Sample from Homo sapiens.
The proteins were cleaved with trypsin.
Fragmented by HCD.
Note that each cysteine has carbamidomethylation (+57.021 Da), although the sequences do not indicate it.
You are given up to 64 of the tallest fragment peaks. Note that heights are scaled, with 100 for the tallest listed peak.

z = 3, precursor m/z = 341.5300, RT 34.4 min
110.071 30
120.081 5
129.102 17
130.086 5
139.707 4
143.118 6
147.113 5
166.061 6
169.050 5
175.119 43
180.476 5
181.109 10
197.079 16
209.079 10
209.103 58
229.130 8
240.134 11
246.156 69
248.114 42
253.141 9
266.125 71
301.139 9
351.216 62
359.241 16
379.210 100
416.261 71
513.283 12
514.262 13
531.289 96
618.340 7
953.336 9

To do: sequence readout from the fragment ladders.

The precursor at m/z 341.5300, charge 3+, has a neutral mass of 1021.568 Da.

Reading from the C-terminal end, the y series starts at water plus a proton (19.018):
y1 175.119: +156.101 = R
y2 246.156: +71.037 = A
y3 359.241: +113.085 = L/I
y4 416.261: +57.020 = G
y5 531.289: +115.028 = D
From the end of the y ladder to the whole peptide (MH+): 491.29 = an unresolved gap

b series | from N-terminus | start H+ (1.007):
b2 209.103: +208.096 = a gap (could be A + H, in either order)
b3 266.125: +57.022 = G
b4 379.210: +113.085 = L/I

The complement of y 531.289 lies 113.08 from b 379.210: L/I

Reading, N- to C-terminus: [gap 208.096]GLLDGLAR (unresolved stretches are given as masses). L = Leu or Ile.

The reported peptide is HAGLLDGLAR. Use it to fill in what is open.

- HA: calculated 208.096, observed 208.096
Its calculated mass is 1021.567 Da, and the precursor gives 1021.568.

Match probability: 99%
Fragment annotation:
* 175.119 = y(1)
* 246.156 = y(2)
* 359.241 = y(3)
* 416.261 = y(4)
* 531.289 = y(5)
* 209.103 = b(2)
* 266.125 = b(3)
* 379.210 = b(4)
* 229.130 = y(2)-NH3
* 513.283 = y(5)-H2O
* 514.262 = y(5)-NH3
* 248.114 = b(3)-H2O
* 181.109 = a(2)
* 351.216 = a(4)
* 110.071 = Imm-H